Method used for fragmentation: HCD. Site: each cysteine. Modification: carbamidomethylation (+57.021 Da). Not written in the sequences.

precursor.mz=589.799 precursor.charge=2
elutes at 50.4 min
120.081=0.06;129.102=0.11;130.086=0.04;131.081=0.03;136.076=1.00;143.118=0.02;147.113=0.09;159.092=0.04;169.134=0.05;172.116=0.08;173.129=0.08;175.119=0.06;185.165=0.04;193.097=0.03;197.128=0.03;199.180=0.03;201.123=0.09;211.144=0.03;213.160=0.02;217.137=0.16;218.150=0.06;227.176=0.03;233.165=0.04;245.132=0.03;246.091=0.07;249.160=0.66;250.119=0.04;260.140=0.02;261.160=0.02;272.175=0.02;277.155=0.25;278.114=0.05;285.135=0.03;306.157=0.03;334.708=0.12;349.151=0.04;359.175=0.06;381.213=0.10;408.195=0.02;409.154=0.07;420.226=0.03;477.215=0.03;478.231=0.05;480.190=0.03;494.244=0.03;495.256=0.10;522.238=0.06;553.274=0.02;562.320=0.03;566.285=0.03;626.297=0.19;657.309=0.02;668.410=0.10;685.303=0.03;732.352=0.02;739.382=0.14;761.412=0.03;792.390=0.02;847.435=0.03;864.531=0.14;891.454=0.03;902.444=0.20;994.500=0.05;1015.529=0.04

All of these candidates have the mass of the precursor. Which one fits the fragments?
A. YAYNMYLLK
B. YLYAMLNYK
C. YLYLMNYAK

Which one? C, YLYLMNYAK. The counts of b and y ions that match are 2 for A, 5 for B and 9 for C.

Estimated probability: 99%
Assignments:
- y1-H2O, 129.102
- y1-NH3, 130.086
- immonium Y, 136.076
- y1, 147.113
- y2-NH3, 201.123
- LM-CO internal, 217.137
- y2, 218.150
- LM internal, 245.132
- MN internal, 246.091
- a2, 249.160
- NY-CO internal, 250.119
- b2, 277.155
- NY internal, 278.114
- NYA internal, 349.151
- LMN internal, 359.175
- y3, 381.213
- YLM internal, 408.195
- MNY internal, 409.154
- y4-NH3, 478.231
- MNYA internal, 480.190
- y4, 495.256
- YLMN internal, 522.238
- y5, 626.297
- y6, 739.382
- y7, 902.444
- y8, 1015.529